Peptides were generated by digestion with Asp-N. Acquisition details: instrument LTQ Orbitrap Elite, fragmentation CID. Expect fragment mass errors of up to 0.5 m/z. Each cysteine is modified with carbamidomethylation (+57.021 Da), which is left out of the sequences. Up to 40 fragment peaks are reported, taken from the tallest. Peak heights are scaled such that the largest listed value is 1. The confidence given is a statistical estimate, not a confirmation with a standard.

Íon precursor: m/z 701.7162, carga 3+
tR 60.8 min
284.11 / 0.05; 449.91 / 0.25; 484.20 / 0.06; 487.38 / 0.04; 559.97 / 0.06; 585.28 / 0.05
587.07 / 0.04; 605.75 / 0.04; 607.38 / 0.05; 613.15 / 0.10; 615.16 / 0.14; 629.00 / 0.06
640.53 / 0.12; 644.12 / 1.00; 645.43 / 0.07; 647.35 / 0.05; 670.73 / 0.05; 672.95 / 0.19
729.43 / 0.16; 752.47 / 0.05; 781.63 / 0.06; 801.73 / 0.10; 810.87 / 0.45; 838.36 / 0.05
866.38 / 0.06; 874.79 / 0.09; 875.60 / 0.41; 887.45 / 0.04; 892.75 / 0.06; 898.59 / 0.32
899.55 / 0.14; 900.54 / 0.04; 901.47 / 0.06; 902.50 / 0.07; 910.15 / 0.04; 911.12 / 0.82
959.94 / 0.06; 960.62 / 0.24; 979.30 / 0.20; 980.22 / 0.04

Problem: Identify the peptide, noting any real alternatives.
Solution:
#1 SPVAEYVEKTTPGEKKVLQ (confidence 99%)

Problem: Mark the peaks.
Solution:
mz,ion
284.11,b(3)
449.91,y(8)(2+)
484.20,b(5)
487.38,y(4)
615.16,y(11)(2+)
640.53,y(17)(3+)
647.35,b(6)
672.95,y(18)(3+)
801.73,y(7) or y(14)-18(2+)
810.87,y(14)(2+)
874.79,y(15)(2+)
898.59,y(8)
899.55,y(8) isotope
979.30,b(18)(2+)

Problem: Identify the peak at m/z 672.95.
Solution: The peak at m/z 672.95 belongs to y(18)(3+), i.e. the last 18 residues (PVAEYVEKTTPGEKKVLQ), charge 3+.

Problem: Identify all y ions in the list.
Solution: y4, y8, y11, y14, y15, y17 and y18.

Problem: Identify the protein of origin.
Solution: Valine--tRNA ligase (vas2, O75005), residues 69 to 87.